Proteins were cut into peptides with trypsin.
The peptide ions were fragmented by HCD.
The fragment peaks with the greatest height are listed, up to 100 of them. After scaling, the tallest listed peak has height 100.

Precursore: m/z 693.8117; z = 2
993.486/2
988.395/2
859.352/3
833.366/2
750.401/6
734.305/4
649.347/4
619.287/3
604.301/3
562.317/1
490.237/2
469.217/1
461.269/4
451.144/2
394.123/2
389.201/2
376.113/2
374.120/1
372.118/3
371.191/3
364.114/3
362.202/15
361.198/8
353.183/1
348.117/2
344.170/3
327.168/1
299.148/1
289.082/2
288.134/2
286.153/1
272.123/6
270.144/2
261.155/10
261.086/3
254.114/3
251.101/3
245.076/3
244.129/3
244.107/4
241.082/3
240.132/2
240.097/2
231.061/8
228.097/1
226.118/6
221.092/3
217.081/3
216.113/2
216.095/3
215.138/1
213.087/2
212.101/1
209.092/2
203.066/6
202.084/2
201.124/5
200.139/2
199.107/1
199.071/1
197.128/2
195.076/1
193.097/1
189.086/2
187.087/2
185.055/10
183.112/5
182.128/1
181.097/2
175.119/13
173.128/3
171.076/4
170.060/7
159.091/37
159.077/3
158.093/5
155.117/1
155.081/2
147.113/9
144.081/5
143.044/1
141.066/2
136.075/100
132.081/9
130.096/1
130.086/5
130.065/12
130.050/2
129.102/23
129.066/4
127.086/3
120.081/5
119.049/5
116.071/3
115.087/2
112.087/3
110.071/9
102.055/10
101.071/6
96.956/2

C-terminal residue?
That is lysine (K).

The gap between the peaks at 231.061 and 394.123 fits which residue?
Observed difference: 163.062. Matching residue: tyrosine (Y). Residue mass: 163.063.

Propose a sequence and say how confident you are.
DDYGWTSTVTNK, almost certain, 99%

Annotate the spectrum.
129.102 y1-H2O; 130.086 y1-NH3; 136.075 Y immonium; 147.113 y1; 159.091 W immonium; 171.076 TS-H2O internal; 173.128 TV-CO internal; 183.112 TV-H2O internal; 189.086 TS internal; 193.097 YG-CO internal; 201.124 TV internal; 203.066 a2; 216.113 GW-CO internal; 221.092 YG internal; 231.061 b2; 244.107 GW internal; 244.129 y2-NH3; 261.155 y2; 288.134 WT internal; 362.202 y3; 376.113 b3-H2O; 389.201 TSTV internal; 394.123 b3; 451.144 b4; 461.269 y4; 562.317 y5; 649.347 y6; 750.401 y7

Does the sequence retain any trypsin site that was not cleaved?
No.

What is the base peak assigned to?
Ion Y immonium is the peak at m/z 136.075: the immonium ion of tyrosine.